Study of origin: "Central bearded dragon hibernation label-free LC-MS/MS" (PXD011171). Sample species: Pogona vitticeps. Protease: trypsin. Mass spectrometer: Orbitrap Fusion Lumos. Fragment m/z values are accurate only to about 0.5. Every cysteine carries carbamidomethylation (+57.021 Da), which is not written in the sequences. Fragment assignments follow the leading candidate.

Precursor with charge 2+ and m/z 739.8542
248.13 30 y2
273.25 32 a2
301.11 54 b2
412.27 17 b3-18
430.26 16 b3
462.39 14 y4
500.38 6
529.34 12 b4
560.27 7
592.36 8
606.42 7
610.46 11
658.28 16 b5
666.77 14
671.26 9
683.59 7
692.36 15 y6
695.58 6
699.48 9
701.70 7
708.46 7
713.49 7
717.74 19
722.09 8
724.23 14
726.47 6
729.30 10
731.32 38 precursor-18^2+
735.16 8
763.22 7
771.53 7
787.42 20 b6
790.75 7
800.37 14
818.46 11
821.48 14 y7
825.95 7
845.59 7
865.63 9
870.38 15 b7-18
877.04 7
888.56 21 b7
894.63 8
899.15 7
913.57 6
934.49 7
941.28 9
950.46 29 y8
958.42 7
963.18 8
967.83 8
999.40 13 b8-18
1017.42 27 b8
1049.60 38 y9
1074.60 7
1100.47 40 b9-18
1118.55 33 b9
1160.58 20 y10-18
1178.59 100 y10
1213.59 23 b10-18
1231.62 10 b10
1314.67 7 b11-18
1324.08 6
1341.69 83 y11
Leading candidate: HYEVEETETITK
Certainty: confident
Modifications: none
Monoisotopic mass: 1477.6937 Da
Mass error: +0.1 ppm
Matched intensity: 70%
Protein match: Caldesmon isoform X1 (CALD1, A0A6J0V6C4)
Protein's organism: Pogona vitticeps
Order not fixed by the main ion series: T11-K12